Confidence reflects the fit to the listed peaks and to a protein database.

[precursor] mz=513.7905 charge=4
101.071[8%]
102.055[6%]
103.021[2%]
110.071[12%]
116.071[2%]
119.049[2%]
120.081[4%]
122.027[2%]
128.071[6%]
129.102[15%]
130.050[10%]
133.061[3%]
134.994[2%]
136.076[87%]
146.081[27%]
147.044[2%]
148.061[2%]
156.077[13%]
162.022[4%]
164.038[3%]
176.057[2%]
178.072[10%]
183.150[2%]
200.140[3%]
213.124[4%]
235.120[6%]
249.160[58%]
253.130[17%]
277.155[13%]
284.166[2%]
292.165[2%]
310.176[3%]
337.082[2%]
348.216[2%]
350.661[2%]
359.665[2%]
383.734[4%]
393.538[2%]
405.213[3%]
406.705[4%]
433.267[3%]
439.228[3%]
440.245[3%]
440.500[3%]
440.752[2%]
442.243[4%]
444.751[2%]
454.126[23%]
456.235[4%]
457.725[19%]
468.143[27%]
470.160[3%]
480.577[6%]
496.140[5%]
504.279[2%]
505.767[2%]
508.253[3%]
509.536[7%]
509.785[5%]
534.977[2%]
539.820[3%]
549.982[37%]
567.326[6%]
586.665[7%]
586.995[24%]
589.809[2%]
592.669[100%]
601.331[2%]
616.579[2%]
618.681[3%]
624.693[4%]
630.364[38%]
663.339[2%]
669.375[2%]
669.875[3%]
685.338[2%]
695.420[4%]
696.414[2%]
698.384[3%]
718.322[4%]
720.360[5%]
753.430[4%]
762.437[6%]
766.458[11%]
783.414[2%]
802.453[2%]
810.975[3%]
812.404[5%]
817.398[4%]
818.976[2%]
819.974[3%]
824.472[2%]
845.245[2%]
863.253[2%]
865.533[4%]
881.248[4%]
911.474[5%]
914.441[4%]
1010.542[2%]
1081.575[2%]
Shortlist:
1) YLQGQRLDNVVAKKSVPH, probability 0.99
PTMs: none
Elemental formula: C91H150N28O26
Monoisotopic mass: 2051.1276 Da
Precursor error: +2.6 ppm
Bonds covered: 11 of 17
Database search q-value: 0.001
From protein: Neuroendocrine protein 7B2 (SCG5, P05408)
Residues: 186-203
Annotated peaks:
156.08  y_1
253.13  y_2
439.23  y_4
567.33  y_5
284.17  y_5++
695.42  y_6
348.22  y_6++
766.46  y_7
383.73  y_7++
865.53  y_8
433.27  y_8++
539.82  y_10++
824.47  y_15++
549.98  y_15+++
592.67  y_16+++
444.75  y_16++++
630.36  y_17+++
277.16  b_2
405.21  b_3
235.12  y_2-H2O
249.16  a_2
509.54  precursor-NH3++++
200.14  internal AK
101.07  immonium Q
110.07  immonium H
136.08  immonium Y
509.79  precursor-NH3++++ 13C

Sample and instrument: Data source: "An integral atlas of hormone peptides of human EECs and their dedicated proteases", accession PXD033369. Sample source (organism): Homo sapiens. Human ileum-derived organoids with doxycycline-inducible NEUROG3 were differentiated into enteroendocrine cells to study prohormone processing. CRISPR-Cas9 knockouts of hormone-processing proteases (PCSK1, PCSK2, PCSK1/PCSK2, CPE, CPB1 and others) were compared with parental and wild-type sibling clones by peptidomics of intracellular lysates and stimulated secretomes, in technical triplicates. Sample details: genotype: CPE knockout. A protease was not used on the sample before the peptides were measured. Acquired on Orbitrap Exploris 480.